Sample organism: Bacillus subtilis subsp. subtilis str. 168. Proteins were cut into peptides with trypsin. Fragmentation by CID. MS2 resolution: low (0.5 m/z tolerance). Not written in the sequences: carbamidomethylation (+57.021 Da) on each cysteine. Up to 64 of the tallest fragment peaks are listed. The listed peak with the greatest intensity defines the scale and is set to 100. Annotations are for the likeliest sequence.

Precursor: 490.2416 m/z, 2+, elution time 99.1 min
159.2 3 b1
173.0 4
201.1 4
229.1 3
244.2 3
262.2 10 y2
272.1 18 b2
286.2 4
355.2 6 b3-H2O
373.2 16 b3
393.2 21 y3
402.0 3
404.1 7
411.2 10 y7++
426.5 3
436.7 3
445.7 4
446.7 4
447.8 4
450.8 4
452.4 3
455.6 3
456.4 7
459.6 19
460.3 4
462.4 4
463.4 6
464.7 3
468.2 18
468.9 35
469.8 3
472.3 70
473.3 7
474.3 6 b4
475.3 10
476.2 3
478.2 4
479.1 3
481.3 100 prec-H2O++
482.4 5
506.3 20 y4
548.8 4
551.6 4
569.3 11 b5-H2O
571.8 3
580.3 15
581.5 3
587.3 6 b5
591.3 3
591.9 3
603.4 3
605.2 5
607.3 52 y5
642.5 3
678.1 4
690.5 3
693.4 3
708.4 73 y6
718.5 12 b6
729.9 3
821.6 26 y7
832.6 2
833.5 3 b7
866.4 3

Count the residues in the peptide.
It contains 8 residues.

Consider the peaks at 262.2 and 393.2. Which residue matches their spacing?
Taking the difference yields 131.0, in agreement with methionine (M), residue mass 131.0.

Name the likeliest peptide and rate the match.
{"[Carbamyl]-DITTLMDK": "probable, 85%"}